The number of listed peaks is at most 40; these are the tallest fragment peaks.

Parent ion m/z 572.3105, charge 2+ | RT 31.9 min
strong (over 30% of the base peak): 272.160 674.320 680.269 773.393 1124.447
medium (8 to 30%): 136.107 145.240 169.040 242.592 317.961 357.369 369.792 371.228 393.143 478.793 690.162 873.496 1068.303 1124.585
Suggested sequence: TGLVVGSGGGSPR (very likely)
Mods: none; Formula: C47H82N16O17; Error: +1.8 ppm; Share of listed intensity explained: 39%; Bond coverage: 3 of 12; Precursor neutral mass: 1142.606 Da; Order not shown by the fragments: T1-L3, G6-R13
Marked peaks: 272.160 -> b3, 371.228 -> b4, 674.320 -> y8, 773.393 -> y9

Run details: enzyme=trypsin. Data were collected with HCD fragmentation on Orbitrap Fusion.